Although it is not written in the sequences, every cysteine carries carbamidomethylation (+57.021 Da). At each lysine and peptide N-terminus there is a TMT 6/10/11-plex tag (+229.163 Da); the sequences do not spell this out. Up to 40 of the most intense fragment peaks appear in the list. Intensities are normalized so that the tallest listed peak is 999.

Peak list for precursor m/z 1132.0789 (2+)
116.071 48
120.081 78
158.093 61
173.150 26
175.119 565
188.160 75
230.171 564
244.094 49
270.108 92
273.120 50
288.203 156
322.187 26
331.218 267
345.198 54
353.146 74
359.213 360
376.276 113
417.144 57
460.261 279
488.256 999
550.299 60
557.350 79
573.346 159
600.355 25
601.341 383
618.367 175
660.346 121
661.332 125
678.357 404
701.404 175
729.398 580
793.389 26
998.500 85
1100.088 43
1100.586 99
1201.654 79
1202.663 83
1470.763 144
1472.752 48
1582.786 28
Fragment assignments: y(1) 175.119 | y(4) 550.299 | y(5) 678.357 | y(6) 793.389 | b(1) 359.213 | b(2) 488.256 | b(3) 601.341 | b(4) 729.398 | b(7) 998.500 | b(11) 1470.763 | y(1)-NH3 158.093 | y(2)-NH3 273.120 | y(5)-H2O 660.346 | y(5)-NH3 661.332 | y(10)-CH4SO 1201.654 | a(1) 331.218 | a(2) 460.261 | a(3) 573.346 | a(4) 701.404 | int(DQ) 244.094 | int(PGD) 270.108 | int(PGDM(+15.99)) 417.144 | F immonium 120.081 | cleaved tag 230.171 | y(10)-CH4SO isotope 1202.663
Putative peptide: EEIQPGDM(+15.99)VIIDQFIDR, very strong, 99%
PTMs: oxidation on M8
Mass error: +1.2 ppm
Explained intensity: 85%
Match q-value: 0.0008
Protein: S-methyl-5'-thioadenosine phosphorylase (Mtap, Q9CQ65)
Organism: Mus musculus
Measured neutral mass: 2262.143 Da

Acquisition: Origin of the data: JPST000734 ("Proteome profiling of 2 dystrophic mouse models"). The biological source of the sample is Mus musculus. Conditions of this sample: strain: C57BL/6 background; material: tibialis anterior muscle; health: mixed: healthy and Duchenne muscular dystrophy models; time: 80 weeks of age; multiplexed genotypes: wild type, mdx, mdx52 (3 mice each); fraction: IEF fraction 02. Proteolytic enzyme: trypsin. Fragmentation was carried out by HCD, with Q Exactive as the instrument.